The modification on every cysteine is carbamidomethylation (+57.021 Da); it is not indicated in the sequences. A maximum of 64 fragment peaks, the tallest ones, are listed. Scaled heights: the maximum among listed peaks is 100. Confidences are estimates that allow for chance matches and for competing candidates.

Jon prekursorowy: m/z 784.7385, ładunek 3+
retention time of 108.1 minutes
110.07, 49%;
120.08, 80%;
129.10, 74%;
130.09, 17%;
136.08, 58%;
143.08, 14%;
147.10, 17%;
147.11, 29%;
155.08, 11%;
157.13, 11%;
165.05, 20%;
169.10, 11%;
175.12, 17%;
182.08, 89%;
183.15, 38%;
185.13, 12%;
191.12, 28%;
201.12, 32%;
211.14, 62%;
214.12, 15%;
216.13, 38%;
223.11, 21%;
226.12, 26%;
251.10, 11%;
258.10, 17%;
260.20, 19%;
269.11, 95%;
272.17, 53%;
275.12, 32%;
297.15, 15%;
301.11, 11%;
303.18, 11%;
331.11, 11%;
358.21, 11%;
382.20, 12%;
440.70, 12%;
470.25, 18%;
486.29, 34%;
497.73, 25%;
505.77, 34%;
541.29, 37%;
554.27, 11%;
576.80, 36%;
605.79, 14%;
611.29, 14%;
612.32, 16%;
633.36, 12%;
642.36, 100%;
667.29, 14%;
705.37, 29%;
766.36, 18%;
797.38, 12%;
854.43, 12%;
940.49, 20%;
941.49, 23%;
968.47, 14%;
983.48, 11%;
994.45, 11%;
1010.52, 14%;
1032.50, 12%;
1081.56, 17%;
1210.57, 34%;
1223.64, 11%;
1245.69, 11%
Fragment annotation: 147.11 [y1], 260.20 [y2], 486.29 [y4], 633.36 [y5], 1245.69 [y11], 275.12 [b2], 667.29 [b5], 766.36 [b6], 440.70 [b7(2+)], 994.45 [b8], 497.73 [b8(2+)], 554.27 [b9(2+)], 611.29 [b10(2+)], 129.10 [y1-H2O], 130.09 [y1-NH3], 110.07 [immonium H], 120.08 [immonium F], 136.08 [immonium Y]
Leading candidate: HHQTYVNNLNAALDKFPELK
Confidence: 0.90
Other possibilities: none
Elemental formula: C106H162N30O31
Calculated monoisotopic mass: 2351.2022 Da
Precursor mass error: -3.6 ppm
Bonds covered: 11 of 19
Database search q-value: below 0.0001
From protein: Superoxide dismutase [Mn], mitochondrial (SODA, Q42684)
Position in protein: 31-50
Protein's organism: Chlamydomonas reinhardtii
Observed mass: 2351.194 Da
Residues the ladder does not order: Q3-Y5, A11-K15, P17-E18

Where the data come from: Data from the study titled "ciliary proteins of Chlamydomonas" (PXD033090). The sample was taken from Chlamydomonas reinhardtii. Sample details: strain: 21gr (CC-1690, mt+); genotype: wild type; material: cilia. Protease for the digest: trypsin. Mass spectrometer: Q Exactive HF. Fragmentation method: HCD.